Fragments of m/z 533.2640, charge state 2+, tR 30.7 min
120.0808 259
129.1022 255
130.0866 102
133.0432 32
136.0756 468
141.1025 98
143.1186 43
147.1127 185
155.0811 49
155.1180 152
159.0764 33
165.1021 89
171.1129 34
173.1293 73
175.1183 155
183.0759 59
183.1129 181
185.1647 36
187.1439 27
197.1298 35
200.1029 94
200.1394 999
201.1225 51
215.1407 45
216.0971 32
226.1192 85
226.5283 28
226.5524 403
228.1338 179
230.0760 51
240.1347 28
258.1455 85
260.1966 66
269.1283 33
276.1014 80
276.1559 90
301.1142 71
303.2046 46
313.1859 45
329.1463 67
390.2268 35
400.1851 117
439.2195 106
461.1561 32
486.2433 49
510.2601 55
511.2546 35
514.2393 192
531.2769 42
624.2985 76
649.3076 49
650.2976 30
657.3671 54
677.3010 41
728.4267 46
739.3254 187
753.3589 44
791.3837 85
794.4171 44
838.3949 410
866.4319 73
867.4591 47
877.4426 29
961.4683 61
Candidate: NIVDNAYEK [0.99]
Bonds covered: 7 of 8
Taxon: Fervidobacterium changbaicum
Cleavage: one end was not made by the enzyme
Order not shown by the fragments: N1-I2
Identified fragments: {"200.14": "a(2)+", "136.08": "immonium Y", "838.39": "y(7)+", "129.10": "y(1)-H2O+", "739.33": "y(6)+", "147.11": "y(1)+", "228.13": "b(2)+", "400.19": "internal VDNA", "439.22": "y(3)+", "130.09": "y(1)-NH3+", "276.16": "y(2)+", "258.15": "y(2)-H2O+", "624.30": "y(5)+", "301.11": "internal DNA", "329.15": "internal VDN", "510.26": "y(4)+", "230.08": "internal DN"}

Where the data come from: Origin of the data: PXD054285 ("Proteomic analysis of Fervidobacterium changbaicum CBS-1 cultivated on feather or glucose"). Organism of origin: Fervidobacterium changbaicum. Conditions of this sample: strain: CBS-1; genome: CP026721. Digestion enzyme: trypsin. Source instrument: Orbitrap Exploris 480.